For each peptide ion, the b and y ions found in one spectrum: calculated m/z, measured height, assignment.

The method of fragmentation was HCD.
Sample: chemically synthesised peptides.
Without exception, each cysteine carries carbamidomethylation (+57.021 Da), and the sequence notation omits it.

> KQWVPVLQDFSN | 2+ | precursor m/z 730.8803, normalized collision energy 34
133.061 460 y1
220.093 740 y2
257.161 150 b2
367.161 100 y3
369.719 10 b6^2
443.240 170 b3
482.188 40 y4
542.309 1000 b4
547.803 20 b9^2
610.247 100 y5
639.361 70 b5
723.331 60 y6
738.430 390 b6
851.514 230 b7
919.452 240 y8
979.572 70 b8
1094.599 210 b9
1241.668 50 b10

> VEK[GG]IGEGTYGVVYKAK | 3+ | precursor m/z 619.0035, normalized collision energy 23
147.113 100 y1
229.118 340 b2
354.226 110 y6^2
382.737 70 y7^2
464.269 210 y8^2
464.740 80 b8^2
471.256 310 b3
509.308 170 y4
543.303 200 y10^2
584.340 180 b4
608.377 330 y5
624.317 140 b11^2
636.335 550 y12^2
692.877 570 y13^2
707.445 110 y6
764.466 470 y7
770.404 80 b6
813.946 1000 y14^2
827.426 80 b7
854.949 110 b15^2
878.467 330 y15^2
927.530 130 y8
928.473 210 b8
1148.558 80 b10

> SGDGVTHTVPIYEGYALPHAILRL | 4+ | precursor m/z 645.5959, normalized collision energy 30
132.102 100 y1
145.061 90 b2
260.088 80 b3
288.203 60 y2
317.109 20 b4
361.737 90 y6^2
378.170 30 b8^2
401.287 40 y3
410.264 420 y7^2
416.178 20 b5
427.704 70 b9^2
466.806 90 y8^2
476.230 250 b10^2
502.324 90 y9^2
505.949 30 y13^3
514.371 40 y4
532.772 30 b11^2
575.994 260 y15^3
583.856 70 y10^2
585.408 130 y5
612.367 490 y11^2
654.284 30 b7
676.888 300 y12^2
722.467 70 y6
755.332 130 b8
758.420 480 y13^2
812.441 30 y22^3
814.962 80 y14^2
819.520 1000 y7
854.400 440 b9
863.488 210 y15^2
932.604 100 y8
1003.641 110 y9
1064.537 250 b11
1166.704 30 y10
1223.726 60 y11